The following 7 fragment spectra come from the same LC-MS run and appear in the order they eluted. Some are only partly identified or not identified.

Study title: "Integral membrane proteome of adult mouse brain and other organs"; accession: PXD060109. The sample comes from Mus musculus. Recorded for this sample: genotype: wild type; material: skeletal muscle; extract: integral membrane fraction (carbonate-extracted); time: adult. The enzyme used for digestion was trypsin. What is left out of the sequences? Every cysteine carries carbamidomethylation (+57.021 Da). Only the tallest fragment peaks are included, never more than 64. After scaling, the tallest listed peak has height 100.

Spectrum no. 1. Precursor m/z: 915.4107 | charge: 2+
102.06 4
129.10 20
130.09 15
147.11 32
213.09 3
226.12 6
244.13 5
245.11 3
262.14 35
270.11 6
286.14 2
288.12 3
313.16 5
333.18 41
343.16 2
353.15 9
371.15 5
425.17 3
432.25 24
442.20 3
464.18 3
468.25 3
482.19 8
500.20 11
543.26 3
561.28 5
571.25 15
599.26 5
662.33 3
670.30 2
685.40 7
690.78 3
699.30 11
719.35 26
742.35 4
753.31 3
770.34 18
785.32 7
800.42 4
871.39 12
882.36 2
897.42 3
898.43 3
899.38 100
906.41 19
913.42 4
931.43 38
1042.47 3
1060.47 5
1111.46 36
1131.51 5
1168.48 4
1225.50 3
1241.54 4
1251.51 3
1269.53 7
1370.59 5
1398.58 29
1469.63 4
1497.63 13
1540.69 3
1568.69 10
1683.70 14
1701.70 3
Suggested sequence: [Formyl]-QREEQAEPDGTEVADK
Estimated confidence: probable, 85%
Alternatives: another sequence or form, outside chance, 15%
Precursor error: -0.4 ppm
Cleavages seen: 13 of 15
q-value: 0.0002
Order not shown by the fragments: Q1-R2, P8-D9
What each peak is: 899.38 [b7]; 333.18 [y3]; 931.43 [y9]; 1111.46 [b9]; 262.14 [y2]; 147.11 [y1]; 1398.58 [b12]; 719.35 [y7]; 432.25 [y4]; 129.10 [y1-H2O]; 906.41 [precursor-H2O++]; 770.34 [b6]; 571.25 [b4]; 130.09 [y1-NH3]; 1683.70 [b15]; 1497.63 [b13]; 871.39 [a7]; 699.30 [b5]; 500.20 [internal-PDGTE]; 1568.69 [b14]; 1269.53 [b11]; 270.11 [internal-PDG]; 1370.59 [y13-H2O]; 599.26 [internal-PDGTEV]; 244.13 [y2-H2O]; 371.15 [internal-PDGT]; 313.16 [b2]; 561.28 [y5]; 1060.47 [y10]; 1131.51 [y11]; 1168.48 [b10]; 102.06 [imm(E)]; 742.35 [a6]; 913.42 [y9-H2O]; 1241.54 [a11]; 1540.69 [a14]; 442.20 [b3]; 690.78 [b12-H2O++]; 1042.47 [y10-H2O]; 1251.51 [b11-H2O]; 662.33 [y6]; 425.17 [b3-NH3]; 245.11 [y2-NH3]; 753.31 [b6-NH3]; 288.12 [internal-GTE]; 213.09 [internal-PD]; 882.36 [b7-NH3]; 286.14 [internal-VAD]

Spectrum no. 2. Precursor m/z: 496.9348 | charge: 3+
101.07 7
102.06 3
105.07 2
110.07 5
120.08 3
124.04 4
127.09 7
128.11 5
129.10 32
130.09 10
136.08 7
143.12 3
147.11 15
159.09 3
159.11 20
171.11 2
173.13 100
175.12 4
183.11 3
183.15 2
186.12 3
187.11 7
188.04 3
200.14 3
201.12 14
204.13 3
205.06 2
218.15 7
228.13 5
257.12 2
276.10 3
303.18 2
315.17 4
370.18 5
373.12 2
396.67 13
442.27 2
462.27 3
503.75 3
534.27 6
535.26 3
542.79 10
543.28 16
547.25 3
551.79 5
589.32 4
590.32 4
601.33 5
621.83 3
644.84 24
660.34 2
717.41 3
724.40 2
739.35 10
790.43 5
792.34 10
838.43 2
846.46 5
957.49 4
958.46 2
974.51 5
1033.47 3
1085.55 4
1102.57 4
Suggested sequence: SISVQQEKET[Formyl]IAK
Estimated confidence: probable, 85%
Alternatives: another sequence or form, outside chance, 15%
Precursor error: -0.4 ppm
Cleavages seen: 9 of 12
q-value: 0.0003
From protein: ATP synthase peripheral stalk subunit b, mitochondrial (Atp5pb, Q9CQQ7)
Protein's organism: Mus musculus
Order not shown by the fragments: S1-I2, E9-I11
What each peak is: 173.13 [a2]; 129.10 [y1-H2O]; 644.84 [y11++]; 159.11 [internal-SV-CO]; 543.28 [y9-NH3++]; 147.11 [y1]; 201.12 [b2]; 542.79 [y9-H2O++]; 130.09 [y1-NH3]; 187.11 [internal-SV]; 218.15 [y2]; 101.07 [imm(Q)]; 601.33 [y10++]; 846.46 [y7]; 551.79 [y9++]; 974.51 [y8]; 228.13 [internal-VQ]; 1085.55 [y9-NH3]; 957.49 [y8-NH3]; 315.17 [internal-SVQ]; 1102.57 [y9]; 589.32 [y5]; 102.06 [imm(E)]; 200.14 [y2-H2O]; 717.41 [y6]; 183.11 [b2-H2O]; 442.27 [y4-H2O]; 257.12 [internal-QQ]

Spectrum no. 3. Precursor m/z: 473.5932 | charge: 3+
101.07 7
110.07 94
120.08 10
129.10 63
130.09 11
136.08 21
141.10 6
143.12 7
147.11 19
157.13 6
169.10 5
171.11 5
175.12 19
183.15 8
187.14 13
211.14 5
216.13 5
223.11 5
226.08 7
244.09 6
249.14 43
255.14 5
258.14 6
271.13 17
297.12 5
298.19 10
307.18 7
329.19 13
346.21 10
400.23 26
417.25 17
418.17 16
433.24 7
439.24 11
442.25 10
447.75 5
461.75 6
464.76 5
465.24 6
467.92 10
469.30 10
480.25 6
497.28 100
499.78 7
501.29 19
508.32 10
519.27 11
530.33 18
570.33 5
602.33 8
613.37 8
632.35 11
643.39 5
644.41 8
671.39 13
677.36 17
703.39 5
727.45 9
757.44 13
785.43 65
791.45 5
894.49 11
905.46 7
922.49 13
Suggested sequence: [Formyl]-LRPLYNHPAGPR
Estimated confidence: favoured, 80%
Alternatives: another sequence or form, outside chance, 20%
What each peak is: 497.28 [y5]; 110.07 [imm(H)]; 785.43 [b6]; 249.14 [y5++]; 400.23 [y4]; 136.08 [imm(Y)]; 175.12 [y1]; 329.19 [y3]; 671.39 [b5]; 757.44 [a6]; 922.49 [b7]; 894.49 [a7]; 298.19 [b2]; 508.32 [b4]; 467.92 [precursor-NH3+++]; 183.15 [internal-PL-CO]; 905.46 [b7-NH3]; 141.10 [internal-PA-CO]; 480.25 [y5-NH3]; 461.75 [b7++]; 643.39 [a5]; 255.14 [y2-NH3]; 211.14 [internal-PL]; 169.10 [internal-PA]

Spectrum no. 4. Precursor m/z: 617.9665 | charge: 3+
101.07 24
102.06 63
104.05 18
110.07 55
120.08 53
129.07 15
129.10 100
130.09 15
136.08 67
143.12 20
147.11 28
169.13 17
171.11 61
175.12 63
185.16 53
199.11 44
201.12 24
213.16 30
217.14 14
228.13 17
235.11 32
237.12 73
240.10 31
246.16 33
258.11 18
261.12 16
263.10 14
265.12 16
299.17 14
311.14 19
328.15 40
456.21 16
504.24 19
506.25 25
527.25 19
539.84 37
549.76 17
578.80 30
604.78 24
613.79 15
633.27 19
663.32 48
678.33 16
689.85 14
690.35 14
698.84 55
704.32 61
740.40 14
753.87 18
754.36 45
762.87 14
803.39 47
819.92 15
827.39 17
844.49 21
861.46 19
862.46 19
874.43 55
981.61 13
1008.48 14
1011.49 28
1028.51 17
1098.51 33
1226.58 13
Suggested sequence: [Formyl]-GIEQAVQSHAVAEEEAR
Estimated confidence: probable, 85%
Alternatives: another sequence or form, outside chance, 15%
Precursor error: +1.0 ppm
Cleavages seen: 13 of 16
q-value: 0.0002
From protein: MICOS complex subunit Mic60 (Immt, Q8CAQ8)
Protein's organism: Mus musculus
Order not shown by the fragments: G1-I2, A12-E13
What each peak is: 175.12 [y1]; 102.06 [imm(E)]; 171.11 [a2]; 704.32 [y6]; 874.43 [y8]; 698.84 [y13++]; 110.07 [imm(H)]; 663.32 [y12++]; 803.39 [y7]; 754.36 [b7]; 199.11 [b2]; 328.15 [b3]; 246.16 [y2]; 1098.51 [y10]; 240.10 [internal-EQ-H2O]; 1011.49 [y9]; 506.25 [y9++]; 604.78 [y11-H2O++]; 101.07 [imm(Q)]; 504.24 [y4]; 527.25 [b5]; 753.87 [y14-H2O++]; 258.11 [internal-EQ]; 228.13 [internal-VQ]; 549.76 [y10++]; 827.39 [y15++]; 456.21 [b4]; 613.79 [y11++]; 762.87 [y14++]; 299.17 [internal-QAV]; 1226.58 [y11]

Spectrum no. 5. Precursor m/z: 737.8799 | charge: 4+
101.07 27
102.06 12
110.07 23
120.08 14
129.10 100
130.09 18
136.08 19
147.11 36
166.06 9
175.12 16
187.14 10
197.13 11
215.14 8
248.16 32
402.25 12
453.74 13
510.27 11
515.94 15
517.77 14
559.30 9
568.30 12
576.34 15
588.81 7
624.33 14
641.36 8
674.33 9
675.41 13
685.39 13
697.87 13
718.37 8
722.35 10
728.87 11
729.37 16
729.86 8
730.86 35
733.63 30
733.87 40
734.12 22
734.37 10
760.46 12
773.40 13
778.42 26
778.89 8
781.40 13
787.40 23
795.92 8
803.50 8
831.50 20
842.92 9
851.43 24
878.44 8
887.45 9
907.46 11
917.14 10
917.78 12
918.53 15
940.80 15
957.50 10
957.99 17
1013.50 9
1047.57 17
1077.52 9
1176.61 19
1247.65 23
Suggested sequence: KALQEAHQQTLDD[Dehydrated]LQAEEDKVNTLTK
Estimated confidence: uncertain, 45%
Alternatives: KALQEAHQQTLD[Dehydrated]DLQAEEDKVNTLTK, uncertain, 45%; another sequence or form, outside chance, 10%
What each peak is (first sequence): 129.10 [y1-H2O]; 733.87 [precursor-NH3++++ 13C]; 147.11 [y1]; 730.86 [b13++]; 248.16 [y2]; 733.63 [precursor-NH3++++]; 101.07 [imm(Q)]; 778.42 [b7]; 851.43 [b15++]; 787.40 [b14++]; 1247.65 [y11]; 110.07 [imm(H)]; 734.12 [precursor-NH3++++ 13C2]; 1176.61 [y10]; 130.09 [y1-NH3]; 1047.57 [y9]; 957.99 [y17++]; 918.53 [y8]; 940.80 [y25+++]; 576.34 [y5]; 517.77 [b9++]; 624.33 [y11++]; 675.41 [y6]; 453.74 [b8++]; 568.30 [b10++]; 102.06 [imm(E)]; 402.25 [y7++]; 197.13 [internal-TL-H2O]; 907.46 [y16++]; 917.14 [y24+++]; 722.35 [b13-NH3++]; 734.37 [precursor-NH3++++ 13C3]; 187.14 [internal-TL-CO]; 559.30 [b10-H2O++]; 842.92 [b15-NH3++]; 1077.52 [y19-NH3++]; 1013.50 [y18-NH3++]; 878.44 [b16-NH3++]; 803.50 [y7]; 215.14 [internal-TL]; 778.89 [b14-NH3++]; 641.36 [b6]; 588.81 [y10++]

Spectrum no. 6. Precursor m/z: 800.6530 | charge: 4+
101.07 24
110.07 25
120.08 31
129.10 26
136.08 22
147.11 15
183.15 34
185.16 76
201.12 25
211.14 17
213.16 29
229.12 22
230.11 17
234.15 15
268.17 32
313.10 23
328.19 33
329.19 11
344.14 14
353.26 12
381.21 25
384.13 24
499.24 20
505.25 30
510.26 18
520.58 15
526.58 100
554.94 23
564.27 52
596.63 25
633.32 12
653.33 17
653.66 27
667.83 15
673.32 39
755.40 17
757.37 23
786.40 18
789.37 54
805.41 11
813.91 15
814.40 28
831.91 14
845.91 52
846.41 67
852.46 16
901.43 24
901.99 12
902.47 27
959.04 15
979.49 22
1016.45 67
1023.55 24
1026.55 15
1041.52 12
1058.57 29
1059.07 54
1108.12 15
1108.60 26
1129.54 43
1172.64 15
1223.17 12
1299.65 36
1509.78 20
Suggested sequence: [Formyl]-M[Oxidation]HAAYIRPGGVHQDLPLGLLDDIYEFSK
Estimated confidence: favoured, 70%
Alternatives: another sequence or form, outside chance, 30%
What each peak is: 526.58 [b14+++]; 1016.45 [y8]; 846.41 [b15++ 13C]; 789.37 [b14++]; 564.27 [b15+++]; 845.91 [b15++]; 1129.54 [y9]; 673.32 [y5]; 1299.65 [y11]; 183.15 [internal-LP-CO]; 268.17 [internal-PLG]; 120.08 [imm(F)]; 653.66 [b18+++ 13C]; 129.10 [y1-H2O]; 381.21 [y3]; 110.07 [imm(H)]; 201.12 [internal-DL-CO]; 596.63 [b16+++]; 101.07 [imm(Q)]; 901.43 [y7]; 384.13 [b3]; 313.10 [b2]; 229.12 [internal-DL]; 979.49 [b18++]; 136.08 [imm(Y)]; 1509.78 [y13]; 786.40 [y6]; 510.26 [y4]; 755.40 [y13++]; 211.14 [internal-LP]; 653.33 [b18+++]; 667.83 [b12++]; 147.11 [y1]; 234.15 [y2]; 344.14 [internal-LDD]

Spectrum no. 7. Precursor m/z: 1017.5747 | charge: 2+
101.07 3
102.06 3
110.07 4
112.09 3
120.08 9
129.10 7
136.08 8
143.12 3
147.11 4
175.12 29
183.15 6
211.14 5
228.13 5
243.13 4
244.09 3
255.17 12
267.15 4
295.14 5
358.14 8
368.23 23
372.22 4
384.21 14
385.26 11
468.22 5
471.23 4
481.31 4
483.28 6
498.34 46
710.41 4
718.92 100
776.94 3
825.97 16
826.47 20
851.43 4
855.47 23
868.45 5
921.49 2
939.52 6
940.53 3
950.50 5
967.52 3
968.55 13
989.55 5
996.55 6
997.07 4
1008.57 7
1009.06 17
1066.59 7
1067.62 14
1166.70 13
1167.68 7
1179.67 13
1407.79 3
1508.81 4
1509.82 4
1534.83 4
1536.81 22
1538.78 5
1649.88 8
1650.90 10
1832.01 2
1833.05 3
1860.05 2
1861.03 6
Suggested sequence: [Formyl]-LLEVDNRVVLPMELPIR
Estimated confidence: probable, 85%
Alternatives: another sequence or form, outside chance, 15%
Precursor error: +0.3 ppm
Cleavages seen: 12 of 16
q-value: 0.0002
Order not shown by the fragments: L1-L2, N6-R7, P11-M12, P15-I16
What each peak is: 718.92 [y12++]; 498.34 [y4]; 175.12 [y1]; 368.23 [y3-NH3]; 855.47 [y7]; 1536.81 [b13]; 826.47 [y14++ 13C]; 1009.06 [precursor-NH3++]; 825.97 [y14++]; 1067.62 [y9]; 384.21 [b3]; 968.55 [y8]; 1179.67 [b10]; 1166.70 [y10]; 255.17 [b2]; 385.26 [y3]; 1650.90 [b14 13C]; 358.14 [internal-PME]; 1649.88 [b14]; 1066.59 [b9]; 1008.57 [precursor-H2O++]; 183.15 [internal-LP-CO]; 939.52 [a8]; 483.28 [b4]; 868.45 [b7]; 950.50 [b8-NH3]; 211.14 [internal-LP]; 481.31 [y4-NH3]; 1509.82 [a13 13C]; 471.23 [internal-LPME]; 243.13 [internal-LE]; 710.41 [y12-NH3++]; 1534.83 [y13-NH3]; 1508.81 [a13]; 851.43 [b7-NH3]; 967.52 [b8]; 1407.79 [b12]; 102.06 [imm(E)]; 112.09 [imm(R-NH3)]; 1860.05 [b16]